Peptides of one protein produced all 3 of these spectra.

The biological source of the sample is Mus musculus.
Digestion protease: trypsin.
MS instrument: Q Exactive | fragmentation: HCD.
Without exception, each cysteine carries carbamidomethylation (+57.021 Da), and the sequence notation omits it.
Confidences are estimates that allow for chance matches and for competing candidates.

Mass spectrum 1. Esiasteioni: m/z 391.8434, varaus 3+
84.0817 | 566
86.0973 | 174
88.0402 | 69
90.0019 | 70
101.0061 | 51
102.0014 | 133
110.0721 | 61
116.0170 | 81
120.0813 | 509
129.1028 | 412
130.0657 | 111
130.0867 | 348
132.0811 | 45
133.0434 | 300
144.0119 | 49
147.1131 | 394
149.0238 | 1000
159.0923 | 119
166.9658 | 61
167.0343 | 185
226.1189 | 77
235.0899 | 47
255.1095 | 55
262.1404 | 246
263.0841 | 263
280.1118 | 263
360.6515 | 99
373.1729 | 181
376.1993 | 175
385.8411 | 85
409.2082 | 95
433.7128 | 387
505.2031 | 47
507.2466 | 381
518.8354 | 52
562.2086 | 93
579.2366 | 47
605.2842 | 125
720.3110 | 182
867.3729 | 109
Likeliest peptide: CFDRWFDK - confident, 99%
Explained peaks:
Imm-K-NH3	84.0817
Imm-D	88.0402
Imm-F	120.0813
y1-H2O+	129.1028
y1-NH3+	130.0867
a1+	133.0434
y1+	147.1131
Imm-W	159.0923
y2+	262.1404
a2+	280.1118
y5++	376.1993
prec-H2O+++	385.8411
y3+	409.2082
y6++	433.7128
b7-H2O++	505.2031
y7++	507.2466
b4-NH3+	562.2086
b4+	579.2366
internal-FDRW	605.2842

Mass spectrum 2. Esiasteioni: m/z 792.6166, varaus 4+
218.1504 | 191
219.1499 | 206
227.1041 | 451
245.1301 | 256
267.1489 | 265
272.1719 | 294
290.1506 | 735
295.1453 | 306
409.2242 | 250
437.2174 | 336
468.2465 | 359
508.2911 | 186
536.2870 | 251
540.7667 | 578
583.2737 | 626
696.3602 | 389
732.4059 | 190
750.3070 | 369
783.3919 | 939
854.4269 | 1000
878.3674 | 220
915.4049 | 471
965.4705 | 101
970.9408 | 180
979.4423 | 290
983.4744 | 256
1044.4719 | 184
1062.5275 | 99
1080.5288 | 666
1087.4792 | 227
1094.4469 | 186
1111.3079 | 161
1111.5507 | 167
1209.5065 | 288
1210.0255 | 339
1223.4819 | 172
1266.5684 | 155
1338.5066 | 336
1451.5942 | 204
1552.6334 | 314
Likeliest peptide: AAFFVTLDESEQGYREEDPEASIDSYAK - confident, 99%
Explained peaks:
y2+	218.1504
internal-PE	227.1041
internal-FF-CO	267.1489
b3+	290.1506
internal-FF	295.1453
a4+	409.2242
b4+	437.2174
y4+	468.2465
a5+	508.2911
b5+	536.2870
y10++	540.7667
y5+	583.2737
y6+	696.3602
b7-H2O+	732.4059
y7+	783.3919
y8+	854.4269
y16++	915.4049
y9-H2O+	965.4705
y17-NH3++	970.9408
y17++	979.4423
y9+	983.4744
b18++	1044.4719
y10-H2O+	1062.5275
y10+	1080.5288
y19++	1087.4792
y21++	1209.5065

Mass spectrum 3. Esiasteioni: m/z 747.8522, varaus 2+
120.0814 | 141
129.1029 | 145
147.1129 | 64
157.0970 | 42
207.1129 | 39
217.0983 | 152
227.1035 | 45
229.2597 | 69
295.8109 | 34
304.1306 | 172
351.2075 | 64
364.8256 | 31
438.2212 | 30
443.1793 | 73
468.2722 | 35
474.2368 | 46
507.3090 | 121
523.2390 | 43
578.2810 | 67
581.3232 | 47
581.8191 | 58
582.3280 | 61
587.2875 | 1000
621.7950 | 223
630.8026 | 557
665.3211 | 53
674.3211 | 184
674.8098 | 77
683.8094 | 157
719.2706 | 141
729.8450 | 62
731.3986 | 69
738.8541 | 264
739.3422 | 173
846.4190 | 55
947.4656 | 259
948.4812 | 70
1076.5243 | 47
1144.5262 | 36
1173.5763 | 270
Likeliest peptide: FSSPETDSHRFGK - confident, 99%
Explained peaks:
Imm-F	120.0814
y1-H2O+	129.1029
y1+	147.1129
a2+	207.1129
b2-H2O+	217.0983
internal-PE	227.1035
b3-H2O+	304.1306
y3+	351.2075
internal-PETD	443.1793
y8++	474.2368
y4+	507.3090
y10-H2O++	578.2810
y10++	587.2875
y11-H2O++	621.7950
y11++	630.8026
y12-H2O++	665.3211
y12++	674.3211
b12++	674.8098
y6+	731.3986
prec-H2O++	738.8541
prec-NH3++	739.3422
y7+	846.4190
y8+	947.4656
y9+	1076.5243
y10+	1173.5763

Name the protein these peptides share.
Carnitine O-palmitoyltransferase 1, liver isoform (Cpt1a, P97742).

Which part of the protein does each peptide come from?
AAFFVTLDESEQGYREEDPEASIDSYAK (414-441), CFDRWFDK (448-455), FSSPETDSHRFGK (740-752).

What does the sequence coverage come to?
The peptides cover 49 of the 773 residues, i.e. 6%.